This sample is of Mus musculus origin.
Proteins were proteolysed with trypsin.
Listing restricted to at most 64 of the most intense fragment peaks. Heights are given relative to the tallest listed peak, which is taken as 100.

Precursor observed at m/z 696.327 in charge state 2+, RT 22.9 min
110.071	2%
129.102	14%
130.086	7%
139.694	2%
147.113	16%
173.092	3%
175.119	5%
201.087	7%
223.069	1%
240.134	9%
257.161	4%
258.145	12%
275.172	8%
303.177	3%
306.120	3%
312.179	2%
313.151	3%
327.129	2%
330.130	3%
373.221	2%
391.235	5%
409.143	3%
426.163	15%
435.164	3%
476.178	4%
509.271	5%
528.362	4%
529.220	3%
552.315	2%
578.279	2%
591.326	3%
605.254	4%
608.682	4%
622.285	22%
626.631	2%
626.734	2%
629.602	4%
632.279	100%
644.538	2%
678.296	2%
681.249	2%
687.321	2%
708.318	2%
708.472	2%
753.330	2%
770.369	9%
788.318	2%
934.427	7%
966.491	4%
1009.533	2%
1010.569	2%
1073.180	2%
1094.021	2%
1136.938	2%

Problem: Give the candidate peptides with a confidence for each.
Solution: AEEKPSQPVC(triox)QK
How sure: probable, 90%
Alternative assignments: none close

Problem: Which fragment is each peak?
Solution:
* 129.102 = y1-18
* 130.086 = y1-17
* 147.113 = y1
* 173.092 = a2
* 201.087 = b2
* 257.161 = y2-18
* 258.145 = y2-17
* 275.172 = y2
* 313.151 = int(PSQ)
* 330.130 = b3
* 409.143 = y3-17
* 426.163 = y3
* 476.178 = int(QPVC(triox))
* 509.271 = int(PSQPV)
* 605.254 = y5-17
* 622.285 = y5
* 687.321 = p-18^2
* 770.369 = b7
* 934.427 = y8
* 966.491 = b9